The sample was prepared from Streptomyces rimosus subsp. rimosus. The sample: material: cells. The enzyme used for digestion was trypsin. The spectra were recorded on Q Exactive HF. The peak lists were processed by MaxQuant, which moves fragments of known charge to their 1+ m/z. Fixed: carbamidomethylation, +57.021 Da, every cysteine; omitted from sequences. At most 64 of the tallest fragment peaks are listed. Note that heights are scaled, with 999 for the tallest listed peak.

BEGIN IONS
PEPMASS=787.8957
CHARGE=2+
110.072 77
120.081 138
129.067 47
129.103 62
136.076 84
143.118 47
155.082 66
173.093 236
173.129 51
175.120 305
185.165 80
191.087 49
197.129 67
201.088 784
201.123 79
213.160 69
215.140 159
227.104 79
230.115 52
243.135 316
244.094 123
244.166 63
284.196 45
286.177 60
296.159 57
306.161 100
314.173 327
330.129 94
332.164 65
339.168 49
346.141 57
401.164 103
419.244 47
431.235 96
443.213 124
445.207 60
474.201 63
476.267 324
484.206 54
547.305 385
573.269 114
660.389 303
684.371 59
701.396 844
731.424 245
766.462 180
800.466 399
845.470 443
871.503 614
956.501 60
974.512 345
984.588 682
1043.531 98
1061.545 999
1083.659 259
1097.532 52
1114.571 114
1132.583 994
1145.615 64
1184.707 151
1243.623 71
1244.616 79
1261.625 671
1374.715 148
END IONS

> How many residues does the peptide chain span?
15 residues long.

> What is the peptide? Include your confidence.
AEIEASENALAGLMR, 0.99

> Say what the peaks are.
y1 at 175.120 | y2 at 306.161 | y3 at 419.244 | y4 at 476.267 | y5 at 547.305 | y6 at 660.389 | y7 at 731.424 | y8 at 845.470 | y9 at 974.512 | y10 at 1061.545 | y11 at 1132.583 | y12 at 1261.625 | y13 at 1374.715 | b2 at 201.088 | b3 at 314.173 | b4 at 443.213 | y9-H2O at 956.501 | y10-H2O at 1043.531 | y11-H2O at 1114.571 | y12-H2O at 1243.623 | b3-H2O at 296.159 | a2 at 173.093 | a3 at 286.177 | internal-AG at 129.067 | internal-EI-CO at 215.140 | internal-EI at 243.135 | internal-EN at 244.094 | y12-H2O M+1 at 1244.616

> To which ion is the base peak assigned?
Ion y10 is the peak at m/z 1061.545: the last 10 residues (SENALAGLMR), charge 1+.

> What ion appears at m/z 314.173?
The peak at m/z 314.173 is b3: the first 3 residues (AEI), charge 1+.